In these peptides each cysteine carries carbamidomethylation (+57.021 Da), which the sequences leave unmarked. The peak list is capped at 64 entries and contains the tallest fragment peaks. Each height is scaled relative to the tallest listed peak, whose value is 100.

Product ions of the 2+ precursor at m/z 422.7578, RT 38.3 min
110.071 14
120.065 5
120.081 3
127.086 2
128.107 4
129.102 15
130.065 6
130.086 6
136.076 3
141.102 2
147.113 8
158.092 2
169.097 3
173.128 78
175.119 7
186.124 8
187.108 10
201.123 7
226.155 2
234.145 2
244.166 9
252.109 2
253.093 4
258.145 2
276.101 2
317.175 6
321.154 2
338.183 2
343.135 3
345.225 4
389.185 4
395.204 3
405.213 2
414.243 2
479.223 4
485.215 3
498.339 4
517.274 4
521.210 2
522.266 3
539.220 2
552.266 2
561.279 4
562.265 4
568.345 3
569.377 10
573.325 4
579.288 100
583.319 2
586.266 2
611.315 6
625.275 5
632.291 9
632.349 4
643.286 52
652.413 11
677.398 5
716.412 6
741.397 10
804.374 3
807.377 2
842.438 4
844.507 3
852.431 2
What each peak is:
ion	m/z
y1 +R	175.119
y4 +PLL	498.339
y5 +A	569.377
y6 +M(+15.99)	716.412
y1-NH3	158.092
y6-CH4SO	652.413
parent-NH3 2+	414.243
parent	844.507
Hits:
1) KM(+15.99)APLLR	90%
Chemical formula: C37H69N11O9S; Theoretical neutral mass: 843.5000 Da; Intensity explained: 9%; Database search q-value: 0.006; Stretches of unproven order: P4-L6

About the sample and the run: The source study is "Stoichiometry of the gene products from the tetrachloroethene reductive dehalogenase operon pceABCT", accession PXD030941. Digest: trypsin. Acquisition instrument: Orbitrap Exploris 480.